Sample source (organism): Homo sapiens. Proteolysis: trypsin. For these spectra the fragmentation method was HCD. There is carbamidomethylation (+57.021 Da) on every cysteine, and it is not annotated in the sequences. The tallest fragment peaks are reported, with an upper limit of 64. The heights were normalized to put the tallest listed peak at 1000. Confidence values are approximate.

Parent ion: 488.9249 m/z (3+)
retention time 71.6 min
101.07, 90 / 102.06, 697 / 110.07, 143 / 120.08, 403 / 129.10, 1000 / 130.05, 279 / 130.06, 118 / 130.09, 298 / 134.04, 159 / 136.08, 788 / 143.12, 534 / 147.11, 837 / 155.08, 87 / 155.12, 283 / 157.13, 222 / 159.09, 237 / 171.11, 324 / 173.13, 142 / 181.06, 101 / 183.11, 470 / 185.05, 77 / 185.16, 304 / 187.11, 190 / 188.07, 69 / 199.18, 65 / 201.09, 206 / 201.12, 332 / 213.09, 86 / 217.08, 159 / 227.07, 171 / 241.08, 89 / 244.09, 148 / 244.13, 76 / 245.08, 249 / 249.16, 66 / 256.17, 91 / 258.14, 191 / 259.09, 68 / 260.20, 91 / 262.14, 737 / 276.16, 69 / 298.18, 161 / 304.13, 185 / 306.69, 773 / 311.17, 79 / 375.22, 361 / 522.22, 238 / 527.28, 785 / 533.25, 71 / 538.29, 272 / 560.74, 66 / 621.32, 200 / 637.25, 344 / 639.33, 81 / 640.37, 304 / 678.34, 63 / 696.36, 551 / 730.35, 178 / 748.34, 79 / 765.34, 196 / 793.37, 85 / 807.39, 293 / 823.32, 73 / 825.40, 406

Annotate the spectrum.
y1 +K (147.11), y2 +D (262.14), y3 +I (375.22), y4 +Y (538.29), y6 +GT (696.36), y7 +E (825.40), b5 (527.28), b6 +I (640.37), y1-18 (129.10), y1-17 (130.09), y2-18 (244.13), y5-18 (621.32), y5-18^2 (311.17), y6-18 (678.34), y7-18 (807.39), a2 (171.11), imm E (102.06), imm Y (136.08)

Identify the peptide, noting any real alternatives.
TPKEAIEGTYIDK
ID confidence: 0.99

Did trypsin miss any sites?
1, C-terminal to K3.

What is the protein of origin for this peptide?
Small ribosomal subunit protein uS17 (RPS11, P62280), residues 46 to 58.

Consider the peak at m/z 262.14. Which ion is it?
m/z: 262.14 | Ion: y2 | Description: the last 2 residues (DK), charge 1+

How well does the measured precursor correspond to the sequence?
The calculated m/z equals 488.9242; accordingly, the error equals +1.4 ppm.